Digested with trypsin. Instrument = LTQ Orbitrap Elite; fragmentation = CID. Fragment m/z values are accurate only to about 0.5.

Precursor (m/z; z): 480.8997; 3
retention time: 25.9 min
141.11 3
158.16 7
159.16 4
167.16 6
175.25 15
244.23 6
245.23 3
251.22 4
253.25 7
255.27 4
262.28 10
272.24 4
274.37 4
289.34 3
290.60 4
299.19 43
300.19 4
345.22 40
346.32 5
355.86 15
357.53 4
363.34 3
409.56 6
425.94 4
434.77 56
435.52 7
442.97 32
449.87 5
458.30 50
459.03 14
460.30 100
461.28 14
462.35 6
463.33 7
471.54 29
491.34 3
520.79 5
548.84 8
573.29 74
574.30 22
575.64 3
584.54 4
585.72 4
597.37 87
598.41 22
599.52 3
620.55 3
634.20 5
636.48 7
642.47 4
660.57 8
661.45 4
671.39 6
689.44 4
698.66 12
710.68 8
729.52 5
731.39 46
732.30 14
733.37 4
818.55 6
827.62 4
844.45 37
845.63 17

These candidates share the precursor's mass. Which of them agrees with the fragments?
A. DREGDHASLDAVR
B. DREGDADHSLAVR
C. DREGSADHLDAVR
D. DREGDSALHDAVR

The peptide is DREGDSALHDAVR (D).

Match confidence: 99%
Fragment annotation: 158.16 is y1-NH3; 175.25 is y1; 244.23 is a2; 272.24 is b2; 274.37 is y2; 299.19 is y5^2; 345.22 is y3; 355.86 is y6^2; 434.77 is y8^2; 442.97 is y12^3; 458.30 is b4; 460.30 is y4; 461.28 is y4+i; 491.34 is b9^2; 520.79 is y10^2; 548.84 is b10^2; 573.29 is b5; 574.30 is b5+i; 597.37 is y5; 598.41 is y5+i; 731.39 is b7; 732.30 is b7+i; 844.45 is b8; 845.63 is b8+i